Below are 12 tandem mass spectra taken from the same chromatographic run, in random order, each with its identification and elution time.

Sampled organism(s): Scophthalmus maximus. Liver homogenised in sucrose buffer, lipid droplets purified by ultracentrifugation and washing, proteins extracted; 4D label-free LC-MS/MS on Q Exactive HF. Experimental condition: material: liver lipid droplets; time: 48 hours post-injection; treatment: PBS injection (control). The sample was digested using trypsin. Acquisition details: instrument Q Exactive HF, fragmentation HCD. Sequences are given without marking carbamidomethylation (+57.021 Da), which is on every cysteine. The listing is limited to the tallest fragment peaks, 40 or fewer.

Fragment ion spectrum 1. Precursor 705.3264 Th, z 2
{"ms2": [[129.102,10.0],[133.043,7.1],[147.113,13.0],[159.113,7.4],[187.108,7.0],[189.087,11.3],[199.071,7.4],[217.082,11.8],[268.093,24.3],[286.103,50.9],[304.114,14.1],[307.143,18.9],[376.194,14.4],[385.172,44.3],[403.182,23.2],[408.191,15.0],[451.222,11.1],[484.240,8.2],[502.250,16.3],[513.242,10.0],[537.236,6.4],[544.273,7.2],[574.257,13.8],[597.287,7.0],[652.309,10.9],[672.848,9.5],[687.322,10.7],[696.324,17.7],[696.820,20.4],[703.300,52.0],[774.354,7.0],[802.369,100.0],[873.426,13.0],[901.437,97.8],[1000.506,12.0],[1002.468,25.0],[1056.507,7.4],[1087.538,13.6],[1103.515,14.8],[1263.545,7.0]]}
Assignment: RQCLESVETCK
Confidence in the match: high
What each peak is: 147.11 [y1], 307.14 [y2], 408.19 [y3], 537.24 [y4], 687.32 [b5], 774.35 [b6], 873.43 [b7], 1002.47 [b8], 1103.52 [b9], 1263.55 [b10], 129.10 [y1-H2O], 696.32 [p-H2O^2+], 696.82 [p-NH3^2+], 133.04 [immonium C(cam)]
Elution time: 6.0 minutes

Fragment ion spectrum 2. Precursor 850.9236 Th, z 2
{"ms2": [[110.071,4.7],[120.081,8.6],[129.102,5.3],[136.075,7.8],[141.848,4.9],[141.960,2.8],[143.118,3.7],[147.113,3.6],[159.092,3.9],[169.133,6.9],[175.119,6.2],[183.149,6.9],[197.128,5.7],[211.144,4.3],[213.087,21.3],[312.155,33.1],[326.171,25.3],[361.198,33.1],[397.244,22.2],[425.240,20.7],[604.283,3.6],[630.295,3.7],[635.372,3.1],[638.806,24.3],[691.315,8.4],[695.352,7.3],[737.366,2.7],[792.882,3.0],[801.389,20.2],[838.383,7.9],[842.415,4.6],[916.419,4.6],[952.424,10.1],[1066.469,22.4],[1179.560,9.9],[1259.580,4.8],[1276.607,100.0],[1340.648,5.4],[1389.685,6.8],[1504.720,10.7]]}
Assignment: VPDLPINNFSQDWR
Confidence in the match: high
What each peak is: 175.12 [y1], 361.20 [y2], 604.28 [y4], 691.32 [y5], 838.38 [y6], 952.42 [y7], 1066.47 [y8], 1179.56 [y9], 1276.61 [y10], 638.81 [y10^2+], 1389.69 [y11], 695.35 [y11^2+], 1504.72 [y12], 801.39 [y13^2+], 197.13 [b2], 312.16 [b3], 425.24 [b4], 635.37 [b6], 1340.65 [b12], 1259.58 [y10-NH3], 630.30 [y10-NH3^2+], 792.88 [y13-NH3^2+], 169.13 [a2], 397.24 [a4], 842.42 [p-NH3^2+], 183.15 [int. LP-CO], 211.14 [int. LP], 213.09 [int. PD], 326.17 [int. PDL], 120.08 [immonium F], 159.09 [immonium W]
Elution time: 61.3 minutes

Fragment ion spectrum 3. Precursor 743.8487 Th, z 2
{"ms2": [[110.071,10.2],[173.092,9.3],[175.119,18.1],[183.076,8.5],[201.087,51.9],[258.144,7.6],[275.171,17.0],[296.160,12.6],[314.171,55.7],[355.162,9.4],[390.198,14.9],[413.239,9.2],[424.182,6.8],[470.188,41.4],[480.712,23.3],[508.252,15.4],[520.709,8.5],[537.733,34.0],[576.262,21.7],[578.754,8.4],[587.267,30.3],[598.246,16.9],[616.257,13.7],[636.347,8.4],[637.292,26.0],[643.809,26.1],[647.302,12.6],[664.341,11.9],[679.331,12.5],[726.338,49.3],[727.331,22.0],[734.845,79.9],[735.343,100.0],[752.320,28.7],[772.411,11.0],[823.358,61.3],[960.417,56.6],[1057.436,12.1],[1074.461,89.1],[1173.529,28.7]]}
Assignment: EALVNHADEFGER
Confidence in the match: high
What each peak is: 175.12 [y1], 508.25 [y4], 637.29 [y5], 752.32 [y6], 823.36 [y7], 960.42 [y8], 480.71 [y8^2+], 1074.46 [y9], 537.73 [y9^2+], 1173.53 [y10], 587.27 [y10^2+], 643.81 [y11^2+], 679.33 [y12^2+], 201.09 [b2], 314.17 [b3], 413.24 [b4], 664.34 [b6], 1057.44 [y9-NH3], 578.75 [y10-NH3^2+], 183.08 [b2-H2O], 296.16 [b3-H2O], 173.09 [a2], 636.35 [a6], 734.85 [p-H2O^2+], 735.34 [p-NH3^2+], 110.07 [immonium H]
Elution time: 16.0 minutes

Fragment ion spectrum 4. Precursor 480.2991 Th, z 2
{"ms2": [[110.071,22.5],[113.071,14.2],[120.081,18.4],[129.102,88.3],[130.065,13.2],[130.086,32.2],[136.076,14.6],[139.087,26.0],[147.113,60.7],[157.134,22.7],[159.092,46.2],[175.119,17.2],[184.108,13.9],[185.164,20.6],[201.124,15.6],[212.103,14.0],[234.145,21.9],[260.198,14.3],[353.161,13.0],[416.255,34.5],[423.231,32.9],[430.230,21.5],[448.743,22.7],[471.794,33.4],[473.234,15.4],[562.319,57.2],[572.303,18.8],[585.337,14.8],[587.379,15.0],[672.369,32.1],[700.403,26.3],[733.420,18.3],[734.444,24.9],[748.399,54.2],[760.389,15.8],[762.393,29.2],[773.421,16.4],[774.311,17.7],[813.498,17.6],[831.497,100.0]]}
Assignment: KPFVEVIK
Confidence in the match: high
What each peak is: 147.11 [y1], 260.20 [y2], 587.38 [y5], 734.44 [y6], 831.50 [y7], 416.26 [y7^2+], 700.40 [b6], 813.50 [b7], 129.10 [y1-H2O], 130.09 [y1-NH3], 471.79 [p-NH3^2+], 120.08 [immonium F]
Elution time: 18.7 minutes

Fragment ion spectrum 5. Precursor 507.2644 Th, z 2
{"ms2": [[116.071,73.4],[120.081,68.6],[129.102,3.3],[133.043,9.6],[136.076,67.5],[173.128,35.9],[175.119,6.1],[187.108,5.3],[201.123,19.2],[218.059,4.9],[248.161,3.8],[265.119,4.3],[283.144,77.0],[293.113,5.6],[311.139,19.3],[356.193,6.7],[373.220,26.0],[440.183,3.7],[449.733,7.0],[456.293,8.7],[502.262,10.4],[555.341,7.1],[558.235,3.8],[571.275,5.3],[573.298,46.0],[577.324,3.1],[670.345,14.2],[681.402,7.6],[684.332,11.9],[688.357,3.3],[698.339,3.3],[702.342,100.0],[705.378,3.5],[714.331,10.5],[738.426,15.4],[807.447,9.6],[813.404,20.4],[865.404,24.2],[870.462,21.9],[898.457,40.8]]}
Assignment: SLVRPQGCP
Confidence in the match: high
What each peak is: 116.07 [y1], 558.24 [y5], 714.33 [y6], 813.40 [y7], 201.12 [b2], 456.29 [b4], 681.40 [b6], 738.43 [b7], 898.46 [b8], 449.73 [b8^2+], 173.13 [a2], 870.46 [a8], 133.04 [immonium C(cam)]
Likely interfering peptide: FYEAEPTR, 2+, precursor 506.74. Ions: 175.12 [y1], 311.14 [b2], 373.22 [y3], 440.18 [b3], 502.26 [y4], 573.30 [y5], 702.34 [y6], 865.40 [y7]
Elution time: 10.1 minutes

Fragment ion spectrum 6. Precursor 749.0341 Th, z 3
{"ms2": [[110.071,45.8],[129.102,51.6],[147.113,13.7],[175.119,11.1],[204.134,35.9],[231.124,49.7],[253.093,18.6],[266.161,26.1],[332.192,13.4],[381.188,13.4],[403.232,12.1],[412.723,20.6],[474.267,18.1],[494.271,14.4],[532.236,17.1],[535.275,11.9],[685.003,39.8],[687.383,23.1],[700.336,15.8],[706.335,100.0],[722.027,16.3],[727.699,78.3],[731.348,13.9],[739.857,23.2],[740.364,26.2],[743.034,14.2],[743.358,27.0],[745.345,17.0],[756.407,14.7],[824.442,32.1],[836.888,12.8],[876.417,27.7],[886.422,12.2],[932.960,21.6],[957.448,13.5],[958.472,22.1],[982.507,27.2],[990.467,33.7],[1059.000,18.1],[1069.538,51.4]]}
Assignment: KHDIYVCM[Oxidation]ISSAHNVAAQGK
Confidence in the match: high
What each peak is: 147.11 [y1], 204.13 [y2], 332.19 [y3], 403.23 [y4], 474.27 [y5], 687.38 [y7], 824.44 [y8], 412.72 [y8^2+], 982.51 [y10], 1069.54 [y11], 535.28 [y11^2+], 745.35 [y14^2+], 876.42 [y16^2+], 932.96 [y17^2+], 990.47 [y18^2+], 1059.00 [y19^2+], 706.34 [y19^3+], 266.16 [b2], 381.19 [b3], 494.27 [b4], 756.41 [b6], 532.24 [b8^2+], 836.89 [b14^2+], 886.42 [b15^2+], 957.45 [b17^2+], 129.10 [y1-H2O], 958.47 [y18-CH4SO^2+], 727.70 [p-CH4SO^3+], 743.03 [p-H2O^3+], 743.36 [p-NH3^3+], 253.09 [int. HD], 110.07 [immonium H]
Elution time: 11.5 minutes

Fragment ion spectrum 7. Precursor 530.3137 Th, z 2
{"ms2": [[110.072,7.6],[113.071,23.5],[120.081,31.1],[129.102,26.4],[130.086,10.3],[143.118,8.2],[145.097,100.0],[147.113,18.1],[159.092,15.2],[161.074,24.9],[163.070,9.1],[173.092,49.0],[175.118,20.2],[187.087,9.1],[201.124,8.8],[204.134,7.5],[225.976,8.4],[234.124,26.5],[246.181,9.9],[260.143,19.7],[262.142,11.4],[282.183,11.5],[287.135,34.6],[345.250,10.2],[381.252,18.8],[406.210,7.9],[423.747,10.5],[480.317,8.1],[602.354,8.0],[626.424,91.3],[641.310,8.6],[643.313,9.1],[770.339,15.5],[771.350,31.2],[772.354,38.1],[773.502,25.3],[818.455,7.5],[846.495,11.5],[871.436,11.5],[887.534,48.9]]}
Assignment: TANFPALVVK
Confidence in the match: high
What each peak is: 147.11 [y1], 246.18 [y2], 345.25 [y3], 626.42 [y6], 887.53 [y8], 173.09 [b2], 287.14 [b3], 129.10 [y1-H2O], 130.09 [y1-NH3], 145.10 [a2], 282.18 [int. PAL], 381.25 [int. PALV], 480.32 [int. PALVV], 120.08 [immonium F]
Elution time: 42.4 minutes

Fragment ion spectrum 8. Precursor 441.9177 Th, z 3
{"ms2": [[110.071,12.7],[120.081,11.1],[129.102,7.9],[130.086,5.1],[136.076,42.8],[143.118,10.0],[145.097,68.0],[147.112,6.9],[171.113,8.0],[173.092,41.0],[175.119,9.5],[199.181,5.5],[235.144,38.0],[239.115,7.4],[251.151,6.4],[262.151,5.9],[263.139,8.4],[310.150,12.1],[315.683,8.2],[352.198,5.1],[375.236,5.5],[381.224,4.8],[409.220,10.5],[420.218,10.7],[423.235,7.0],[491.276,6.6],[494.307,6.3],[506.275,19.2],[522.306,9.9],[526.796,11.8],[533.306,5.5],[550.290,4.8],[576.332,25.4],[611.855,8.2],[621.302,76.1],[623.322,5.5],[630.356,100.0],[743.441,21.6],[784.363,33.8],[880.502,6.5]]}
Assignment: TAVATHLPLASSR
Confidence in the match: high
What each peak is: 175.12 [y1], 262.15 [y2], 420.22 [y4], 533.31 [y5], 630.36 [y6], 315.68 [y6^2+], 743.44 [y7], 880.50 [y8], 491.28 [y9^2+], 526.80 [y10^2+], 576.33 [y11^2+], 611.86 [y12^2+], 173.09 [b2], 145.10 [a2], 143.12 [int. AV-CO], 171.11 [int. AV], 239.12 [int. TH], 251.15 [int. HL], 310.15 [int. ATH], 352.20 [int. THL], 409.22 [int. VATH], 423.24 [int. ATHL], 110.07 [immonium H]
Likely interfering peptide: VYDMLSR, 2+, precursor 442.22. Ions: 263.14 [b2], 375.24 [y3], 506.28 [y4], 621.30 [y5], 784.36 [y6]
Elution time: 20.1 minutes

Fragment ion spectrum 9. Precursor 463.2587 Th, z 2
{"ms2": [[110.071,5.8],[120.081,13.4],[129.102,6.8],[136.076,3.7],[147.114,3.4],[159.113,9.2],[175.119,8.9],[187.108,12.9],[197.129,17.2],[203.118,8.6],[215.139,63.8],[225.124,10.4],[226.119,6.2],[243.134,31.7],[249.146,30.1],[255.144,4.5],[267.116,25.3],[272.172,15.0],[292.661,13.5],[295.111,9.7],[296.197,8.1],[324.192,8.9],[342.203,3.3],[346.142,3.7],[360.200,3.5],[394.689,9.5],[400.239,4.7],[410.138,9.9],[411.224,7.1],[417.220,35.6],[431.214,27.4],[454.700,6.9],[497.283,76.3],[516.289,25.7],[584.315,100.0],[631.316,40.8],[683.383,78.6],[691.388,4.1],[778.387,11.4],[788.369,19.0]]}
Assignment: ELVSPQPR
Confidence in the match: high
What each peak is: 175.12 [y1], 272.17 [y2], 497.28 [y4], 249.15 [y4^2+], 584.32 [y5], 292.66 [y5^2+], 683.38 [y6], 243.13 [b2], 342.20 [b3], 255.14 [y2-NH3], 225.12 [b2-H2O], 324.19 [b3-H2O], 411.22 [b4-H2O], 215.14 [a2], 159.11 [int. VS-CO], 187.11 [int. VS], 226.12 [int. PQ]
Likely interfering peptide: M[Oxidation]FDVGGQR, 2+, precursor 463.21. Ions: 295.11 [b2], 360.20 [y3], 410.14 [b3], 417.22 [y4], 516.29 [y5], 631.32 [y6], 778.39 [y7]
Elution time: 10.3 minutes

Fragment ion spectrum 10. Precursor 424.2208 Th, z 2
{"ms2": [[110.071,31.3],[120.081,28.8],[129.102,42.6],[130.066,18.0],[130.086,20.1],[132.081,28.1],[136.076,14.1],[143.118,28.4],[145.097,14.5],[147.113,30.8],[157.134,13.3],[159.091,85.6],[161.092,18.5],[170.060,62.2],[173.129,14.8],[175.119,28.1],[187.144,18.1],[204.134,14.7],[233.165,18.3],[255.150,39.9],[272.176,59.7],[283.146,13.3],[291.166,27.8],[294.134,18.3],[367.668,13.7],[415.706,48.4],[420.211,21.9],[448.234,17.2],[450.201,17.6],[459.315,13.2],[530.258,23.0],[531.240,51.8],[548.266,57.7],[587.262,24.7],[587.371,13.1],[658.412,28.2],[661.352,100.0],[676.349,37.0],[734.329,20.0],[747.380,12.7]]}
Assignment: WLQESGK
Confidence in the match: high
What each peak is: 147.11 [y1], 204.13 [y2], 291.17 [y3], 420.21 [y4], 548.27 [y5], 661.35 [y6], 129.10 [y1-H2O], 130.09 [y1-NH3], 530.26 [y5-H2O], 531.24 [y5-NH3], 272.18 [a2], 415.71 [p-NH3^2+], 159.09 [immonium W]
Elution time: 9.1 minutes

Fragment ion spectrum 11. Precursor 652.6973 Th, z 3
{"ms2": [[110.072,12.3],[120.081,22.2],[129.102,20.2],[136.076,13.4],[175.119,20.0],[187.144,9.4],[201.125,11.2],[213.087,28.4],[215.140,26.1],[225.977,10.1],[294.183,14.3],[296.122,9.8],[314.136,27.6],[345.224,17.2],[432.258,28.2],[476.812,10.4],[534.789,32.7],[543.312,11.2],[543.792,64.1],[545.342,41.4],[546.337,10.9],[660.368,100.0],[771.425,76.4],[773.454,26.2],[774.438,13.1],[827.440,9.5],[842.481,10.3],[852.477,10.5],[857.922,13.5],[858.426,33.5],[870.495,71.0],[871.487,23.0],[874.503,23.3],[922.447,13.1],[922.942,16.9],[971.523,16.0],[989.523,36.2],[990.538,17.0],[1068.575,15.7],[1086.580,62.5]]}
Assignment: KLDVSIDVPDTLDLSGLR
Confidence in the match: fairly high
What each peak is: 175.12 [y1], 345.22 [y3], 432.26 [y4], 545.34 [y5], 660.37 [y6], 773.45 [y7], 874.50 [y8], 989.52 [y9], 1086.58 [y10], 543.79 [y10^2+], 543.31 [b5], 771.43 [b7], 870.50 [b8], 971.52 [y9-H2O], 1068.58 [y10-H2O], 534.79 [y10-H2O^2+], 852.48 [b8-H2O], 187.14 [int. TL-CO], 201.13 [int. SI], 213.09 [int. PD], 215.14 [int. TL], 296.12 [int. PDT-H2O], 314.14 [int. PDT]
Elution time: 66.8 minutes

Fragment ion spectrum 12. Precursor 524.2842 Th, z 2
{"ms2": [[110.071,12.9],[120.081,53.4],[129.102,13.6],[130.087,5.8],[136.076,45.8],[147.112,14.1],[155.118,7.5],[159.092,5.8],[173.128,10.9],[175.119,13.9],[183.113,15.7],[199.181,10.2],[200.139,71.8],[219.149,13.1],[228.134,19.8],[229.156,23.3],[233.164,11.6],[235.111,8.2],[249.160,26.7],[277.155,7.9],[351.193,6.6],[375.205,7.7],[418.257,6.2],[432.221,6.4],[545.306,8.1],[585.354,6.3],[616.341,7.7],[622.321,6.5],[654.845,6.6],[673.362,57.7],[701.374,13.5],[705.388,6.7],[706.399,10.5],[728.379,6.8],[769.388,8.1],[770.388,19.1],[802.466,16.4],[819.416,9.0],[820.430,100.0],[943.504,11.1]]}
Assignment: NLFGALQER
Confidence in the match: high
What each peak is: 175.12 [y1], 545.31 [y4], 673.36 [y6], 820.43 [y7], 228.13 [b2], 375.21 [b3], 432.22 [b4], 616.34 [b6], 200.14 [a2], 120.08 [immonium F]
Elution time: 38.7 minutes